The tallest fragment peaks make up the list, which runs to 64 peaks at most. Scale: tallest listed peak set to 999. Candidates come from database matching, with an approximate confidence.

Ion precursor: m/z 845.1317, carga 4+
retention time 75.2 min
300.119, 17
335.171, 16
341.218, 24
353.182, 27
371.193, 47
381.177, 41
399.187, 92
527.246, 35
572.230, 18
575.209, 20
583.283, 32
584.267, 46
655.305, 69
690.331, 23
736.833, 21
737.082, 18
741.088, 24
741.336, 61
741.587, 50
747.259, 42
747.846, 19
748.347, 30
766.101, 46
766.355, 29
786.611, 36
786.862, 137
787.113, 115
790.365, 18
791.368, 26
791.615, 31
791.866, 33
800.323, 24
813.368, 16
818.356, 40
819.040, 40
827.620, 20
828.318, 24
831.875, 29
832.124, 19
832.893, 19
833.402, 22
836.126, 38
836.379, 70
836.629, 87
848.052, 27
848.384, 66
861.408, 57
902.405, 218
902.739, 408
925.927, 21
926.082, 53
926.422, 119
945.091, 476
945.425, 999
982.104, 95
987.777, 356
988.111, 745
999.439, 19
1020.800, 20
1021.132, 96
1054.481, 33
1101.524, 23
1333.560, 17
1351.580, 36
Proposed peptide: ESTVQGAYSSEEMKEGGIDVDTFQEREEAR, 0.90
Modified residues: none; Chemical formula: C139H217N39O57S; Monoisotopic mass: 3376.5001 Da; Mass error: -0.7 ppm; Cleavages seen: 14 of 29; Neutral mass: 3376.498 Da
Identified fragments: 300.119 [b3-H2O] | 399.187 [b4-H2O] | 527.246 [b5-H2O] | 583.283 [y9^2] | 584.267 [b6-H2O] | 655.305 [b7-H2O] | 690.331 [y11^2] | 747.846 [y12^2] | 748.347 [y12^2 iso1] | 819.040 [y21^3] | 832.893 [y14^2] | 833.402 [y14^2 iso1] | 836.379 [b8] | 848.052 [y22^3] | 848.384 [y22^3 iso1] | 861.408 [y15^2] | 902.405 [y23^3] | 902.739 [y23^3 iso1] | 925.927 [y16^2] | 926.082 [y24^3] | 926.422 [y24^3 iso1] | 945.091 [y25^3] | 945.425 [y25^3 iso1] | 987.777 [y26^3] | 988.111 [y26^3 iso1] | 1020.800 [y27^3] | 1054.481 [y28^3]

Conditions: Sampled organism(s): Mus musculus. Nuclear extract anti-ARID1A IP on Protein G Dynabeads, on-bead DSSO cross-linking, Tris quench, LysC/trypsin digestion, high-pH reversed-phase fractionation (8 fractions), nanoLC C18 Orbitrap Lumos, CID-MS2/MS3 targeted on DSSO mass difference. The sample: strain: mouse embryonic stem cells; material: nuclear extract; treatment: DSSO cross-linking; extract: anti-ARID1A immunoprecipitation, high-pH reversed-phase fractionated. Protease: trypsin. Fragment spectra were generated by CID and measured on Orbitrap Fusion Lumos.